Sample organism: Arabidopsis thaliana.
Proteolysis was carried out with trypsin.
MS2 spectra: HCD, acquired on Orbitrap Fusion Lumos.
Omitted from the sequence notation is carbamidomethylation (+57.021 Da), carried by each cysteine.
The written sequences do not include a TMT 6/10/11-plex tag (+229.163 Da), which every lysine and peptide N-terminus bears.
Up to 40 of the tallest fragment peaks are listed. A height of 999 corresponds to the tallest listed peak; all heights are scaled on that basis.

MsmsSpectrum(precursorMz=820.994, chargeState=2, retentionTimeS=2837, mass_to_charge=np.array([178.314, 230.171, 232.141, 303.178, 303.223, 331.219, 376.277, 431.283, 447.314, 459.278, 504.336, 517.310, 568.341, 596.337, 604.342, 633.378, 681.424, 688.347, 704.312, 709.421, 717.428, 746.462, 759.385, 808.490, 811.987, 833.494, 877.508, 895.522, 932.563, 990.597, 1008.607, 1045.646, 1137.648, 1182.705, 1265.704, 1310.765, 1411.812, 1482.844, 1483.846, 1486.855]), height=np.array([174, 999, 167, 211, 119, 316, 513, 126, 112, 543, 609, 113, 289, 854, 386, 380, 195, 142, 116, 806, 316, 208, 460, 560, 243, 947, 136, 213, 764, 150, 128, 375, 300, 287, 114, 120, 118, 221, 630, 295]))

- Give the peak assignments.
  230.171 tag ion
833.494 y6
596.337 b3
709.421 b4
932.563 y7
504.336 y3
808.490 b5
459.278 b2
376.277 y1
633.378 y4
1045.646 y8
331.219 b1
1137.648 b8
568.341 a3
1182.705 y9
811.987 precursor-H2O(2+)
895.522 b6
746.462 y5
681.424 a4
990.597 b7-H2O
877.508 b6-H2O
1008.607 b7
431.283 a2
1310.765 y10
303.223 a1
1265.704 b10
447.314 y2

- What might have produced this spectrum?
  #1 TQHLVSLEGAK, 99%

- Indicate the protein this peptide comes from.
  At5g19440 (At5g19440, Q29Q34), residues 47 to 57 (other genes whose proteins hold it: 2).

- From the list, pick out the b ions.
  b1, b2, b3, b4, b5, b6, b7, b8 and b10.

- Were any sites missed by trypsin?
  No, none.

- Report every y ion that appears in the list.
  y1, y2, y3, y4, y5, y6, y7, y8, y9 and y10.